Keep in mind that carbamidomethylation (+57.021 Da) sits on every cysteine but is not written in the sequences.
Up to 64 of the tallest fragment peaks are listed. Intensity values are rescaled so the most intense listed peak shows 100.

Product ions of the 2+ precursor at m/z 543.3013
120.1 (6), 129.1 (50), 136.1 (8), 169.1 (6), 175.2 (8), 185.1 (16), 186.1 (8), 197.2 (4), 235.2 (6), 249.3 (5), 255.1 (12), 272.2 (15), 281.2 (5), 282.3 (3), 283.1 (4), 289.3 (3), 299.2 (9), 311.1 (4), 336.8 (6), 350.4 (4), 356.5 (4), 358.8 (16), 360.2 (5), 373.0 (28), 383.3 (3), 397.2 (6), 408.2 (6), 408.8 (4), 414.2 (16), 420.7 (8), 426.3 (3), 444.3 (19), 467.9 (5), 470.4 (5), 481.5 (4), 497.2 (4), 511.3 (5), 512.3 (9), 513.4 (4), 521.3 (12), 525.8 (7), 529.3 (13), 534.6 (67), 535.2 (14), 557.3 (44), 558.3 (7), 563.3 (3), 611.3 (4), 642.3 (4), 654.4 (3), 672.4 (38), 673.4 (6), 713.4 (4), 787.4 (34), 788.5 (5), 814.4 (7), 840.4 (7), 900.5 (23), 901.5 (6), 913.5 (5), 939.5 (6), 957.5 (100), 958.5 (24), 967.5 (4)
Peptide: KGLDDLATPR, probability 99%
PTMs: none | Chemical formula: C46H80N14O16 | Mass error: +0.3 ppm | Matched intensity: 66% | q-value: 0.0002 | Observed mass: 1084.588 Da | Stretches of unproven order: none
Explained peaks: y(9) (957.5); parent-18(2+) (534.6); y(5) (557.3); y(6) (672.4); y(7) (787.4); y(9) iso1 (958.5); y(8) (900.5); y(4) (444.3); b(4) (414.2); y(2) (272.2); b(5) (529.3); y(2)-17 (255.1); b(5)-17 (512.3); b(3) (299.2); y(1) (175.2); b(8) (814.4); y(5) iso1 (558.3); b(2)-17 (169.1); y(6)(2+) (336.8); y(6) iso1 (673.4); y(8) iso1 (901.5); y(9)-18 (939.5); b(4)-17 (397.2); b(3)-18 (281.2); b(5)-18 (511.3); y(7) iso1 (788.5); b(6) (642.3); b(7) (713.4); b(5)-17 iso1 (513.4); y(6)-18 (654.4); y(4)-18 (426.3)

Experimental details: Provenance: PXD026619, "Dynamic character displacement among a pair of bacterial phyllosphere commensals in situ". Species in the dataset: Rhizobium sp. Leaf68 and Sphingomonas sp. Leaf257. The protein sample was treated with trypsin for digestion. Acquired on Orbitrap Fusion with HCD. Fragment tolerance: 0.5 m/z.